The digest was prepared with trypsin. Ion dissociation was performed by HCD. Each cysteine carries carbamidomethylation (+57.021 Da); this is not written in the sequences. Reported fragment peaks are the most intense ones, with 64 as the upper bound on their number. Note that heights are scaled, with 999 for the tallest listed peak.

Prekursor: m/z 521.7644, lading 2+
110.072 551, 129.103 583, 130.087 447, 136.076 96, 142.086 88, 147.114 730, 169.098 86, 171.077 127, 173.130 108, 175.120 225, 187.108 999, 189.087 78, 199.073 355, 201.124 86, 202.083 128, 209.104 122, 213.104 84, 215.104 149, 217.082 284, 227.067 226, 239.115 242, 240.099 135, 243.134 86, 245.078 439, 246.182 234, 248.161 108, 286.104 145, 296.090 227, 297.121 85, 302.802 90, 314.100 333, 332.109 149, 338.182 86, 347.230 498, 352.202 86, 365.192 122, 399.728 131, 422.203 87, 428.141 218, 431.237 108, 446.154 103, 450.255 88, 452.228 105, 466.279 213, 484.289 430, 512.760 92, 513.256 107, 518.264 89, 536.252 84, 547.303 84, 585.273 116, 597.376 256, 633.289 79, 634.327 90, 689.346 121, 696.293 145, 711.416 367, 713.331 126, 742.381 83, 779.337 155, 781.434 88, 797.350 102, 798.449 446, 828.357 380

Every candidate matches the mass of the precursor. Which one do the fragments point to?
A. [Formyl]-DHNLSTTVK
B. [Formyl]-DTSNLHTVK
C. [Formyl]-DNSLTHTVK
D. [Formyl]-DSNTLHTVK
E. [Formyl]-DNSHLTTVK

The answer is [Formyl]-DTSNLHTVK, option B. b and y ions matched in the spectrum: 6 for A, 14 for B, 7 for C, 9 for D and 6 for E.

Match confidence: 90%
Peak assignments: 110.072 immonium H; 129.103 y1-H2O; 130.087 y1-NH3; 147.114 y1; 171.077 internal TS-H2O; 173.130 internal TV-CO; 189.087 internal TS; 201.124 internal TV; 202.083 internal SN; 217.082 a2; 227.067 b2-H2O; 239.115 internal HT; 245.078 b2; 246.182 y2; 314.100 b3-H2O; 332.109 b3; 338.182 internal HTV; 347.230 y3; 352.202 internal LHT; 365.192 internal NLH; 399.728 y7²⁺; 428.141 b4-H2O; 446.154 b4; 450.255 y8²⁺; 452.228 internal SNLH; 466.279 y4-H2O; 484.289 y4; 512.760 p-H2O²⁺; 513.256 p-NH3²⁺; 597.376 y5; 696.293 b6; 711.416 y6; 779.337 b7-H2O; 781.434 y7-NH3; 797.350 b7; 798.449 y7